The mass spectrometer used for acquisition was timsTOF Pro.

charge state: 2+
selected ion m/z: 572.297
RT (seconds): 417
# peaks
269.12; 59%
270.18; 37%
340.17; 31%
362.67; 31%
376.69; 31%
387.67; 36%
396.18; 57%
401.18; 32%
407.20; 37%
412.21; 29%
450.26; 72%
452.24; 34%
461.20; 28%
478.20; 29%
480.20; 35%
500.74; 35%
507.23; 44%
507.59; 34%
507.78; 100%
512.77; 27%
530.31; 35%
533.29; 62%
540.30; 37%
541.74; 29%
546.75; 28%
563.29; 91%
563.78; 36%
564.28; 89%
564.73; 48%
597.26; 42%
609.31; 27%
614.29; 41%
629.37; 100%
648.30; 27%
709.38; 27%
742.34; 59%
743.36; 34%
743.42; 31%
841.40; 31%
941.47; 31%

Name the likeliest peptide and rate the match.
EDRNVQVQR (prob. 0.99)

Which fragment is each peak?
629.37 = y5, 507.78 = y8(2+), 563.29 = precursor-18(2+), 450.26 = y7(2+), 742.34 = b6, 597.26 = b5-17, 614.29 = b5, 563.78 = precursor-17(2+), 530.31 = y4, 401.18 = b3, 841.40 = b7, 362.67 = b6-18(2+), 743.42 = y6, 412.21 = b7-18(2+)

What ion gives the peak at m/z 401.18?
You are looking at b3 at m/z 401.18, which corresponds to the first 3 residues (EDR), charge 1+.

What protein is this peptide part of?
Vicilin-like (LOC101515515, A0A1S2XQR4, Cicer arietinum), residues 338 to 346; the same sequence is also encoded elsewhere (other genes: 1).

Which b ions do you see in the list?
b3, b5, b6 and b7.